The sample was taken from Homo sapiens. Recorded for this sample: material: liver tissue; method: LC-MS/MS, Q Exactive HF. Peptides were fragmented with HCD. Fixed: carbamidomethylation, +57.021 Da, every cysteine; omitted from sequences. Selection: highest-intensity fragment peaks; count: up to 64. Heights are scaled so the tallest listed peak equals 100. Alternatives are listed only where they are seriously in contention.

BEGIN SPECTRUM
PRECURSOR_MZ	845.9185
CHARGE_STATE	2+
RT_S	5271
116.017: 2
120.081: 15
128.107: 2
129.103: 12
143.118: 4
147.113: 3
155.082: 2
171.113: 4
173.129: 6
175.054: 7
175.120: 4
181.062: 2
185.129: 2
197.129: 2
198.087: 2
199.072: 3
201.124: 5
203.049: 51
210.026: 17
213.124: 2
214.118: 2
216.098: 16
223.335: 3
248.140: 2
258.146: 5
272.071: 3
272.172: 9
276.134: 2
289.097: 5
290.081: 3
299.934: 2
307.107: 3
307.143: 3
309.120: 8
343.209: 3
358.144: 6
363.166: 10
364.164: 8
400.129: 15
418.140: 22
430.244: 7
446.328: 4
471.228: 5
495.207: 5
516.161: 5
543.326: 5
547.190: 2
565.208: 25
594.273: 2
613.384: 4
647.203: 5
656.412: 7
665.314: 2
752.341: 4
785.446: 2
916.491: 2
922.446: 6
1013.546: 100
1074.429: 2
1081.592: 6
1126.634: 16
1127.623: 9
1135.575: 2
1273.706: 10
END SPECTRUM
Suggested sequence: (ac)-CSQFIPMEIISAPR
Estimated confidence: 99%
Could also be: -
Precursor error: +0.4 ppm
Explained intensity: 71%
Backbone bonds with an ion: 13 of 13
Protein match: Cytosolic 10-formyltetrahydrofolate dehydrogenase (ALDH1L1, O75891)
Neutral mass: 1689.822 Da
Order not shown by the fragments: none
Fragment assignments: 175.120 (y1 +R), 272.172 (y2 +P), 343.209 (y3 +A), 430.244 (y4 +S), 543.326 (y5 +I), 656.412 (y6 +I), 785.446 (y7 +E), 916.491 (y8 +M), 1013.546 (y9 +P), 1126.634 (y10 +I), 1273.706 (y11 +F), 203.049 (b1 +(ac)-C), 290.081 (b2 +S), 418.140 (b3 +Q), 565.208 (b4 +F), 272.071 (b2-H2O), 400.129 (b3-H2O), 547.190 (b4-H2O), 175.054 (a1), 173.129 (internal IS-CO), 198.087 (internal SQ-H2O), 201.124 (internal IS), 216.098 (internal SQ), 248.140 (internal QF-CO), 276.134 (internal QF), 358.144 (internal PME), 363.166 (internal SQF), 471.228 (internal IPME), 120.081 (Imm-F)